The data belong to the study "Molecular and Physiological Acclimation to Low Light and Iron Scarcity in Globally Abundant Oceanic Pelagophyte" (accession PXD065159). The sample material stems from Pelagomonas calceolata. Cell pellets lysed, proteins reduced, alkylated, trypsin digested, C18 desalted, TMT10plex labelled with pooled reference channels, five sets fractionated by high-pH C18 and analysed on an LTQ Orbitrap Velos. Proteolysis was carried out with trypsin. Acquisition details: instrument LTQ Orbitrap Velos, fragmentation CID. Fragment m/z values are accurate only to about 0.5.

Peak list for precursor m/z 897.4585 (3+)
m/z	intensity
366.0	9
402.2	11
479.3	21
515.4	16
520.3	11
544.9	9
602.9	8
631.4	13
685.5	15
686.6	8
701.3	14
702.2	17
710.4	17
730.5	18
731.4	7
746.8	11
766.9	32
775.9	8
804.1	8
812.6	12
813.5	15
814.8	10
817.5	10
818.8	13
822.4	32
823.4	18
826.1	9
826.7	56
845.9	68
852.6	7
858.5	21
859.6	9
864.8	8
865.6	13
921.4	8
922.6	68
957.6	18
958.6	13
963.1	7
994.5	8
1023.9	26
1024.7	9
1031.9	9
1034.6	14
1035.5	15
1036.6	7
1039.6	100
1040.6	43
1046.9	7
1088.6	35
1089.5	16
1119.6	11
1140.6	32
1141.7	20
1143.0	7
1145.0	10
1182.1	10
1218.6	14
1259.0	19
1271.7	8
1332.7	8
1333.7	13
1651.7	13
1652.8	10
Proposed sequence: [TMT6plex]-AMAGAVQVMDESMTPEQGLLNLR
Assignment confidence: 99%
Mass error: +3.6 ppm; Intensity explained: 57%; From protein: EF-hand domain-containing protein (PECAL_3P12580, A0A8J2SFT2); Organism: Pelagomonas calceolata; Stretches of unproven order: A1-A5, M9-E11, P15-E16, N21-L22
Peak identities: 402.2 = y3, 479.3 = b8++, 515.4 = y4, 520.3 = y9++, 631.4 = b5, 685.5 = y6, 686.6 = y6 isotope, 701.3 = b12-H2O++, 710.4 = b12++, 730.5 = b6, 731.4 = b6 isotope, 766.9 = b13-H2O++, 775.9 = b13++, 813.5 = y7, 817.5 = b14-H2O++, 826.7 = b14++, 858.5 = b7, 859.6 = b7 isotope, 957.6 = b8, 958.6 = b8 isotope, 994.5 = b17-H2O++, 1031.9 = b18++, 1039.6 = y9, 1040.6 = y9 isotope, 1088.6 = b9 or b19++, 1140.6 = y10, 1141.7 = y10 isotope, 1145.0 = b20++, 1259.0 = b22++, 1271.7 = y11, 1332.7 = b11, 1651.7 = b14, 1652.8 = b14 isotope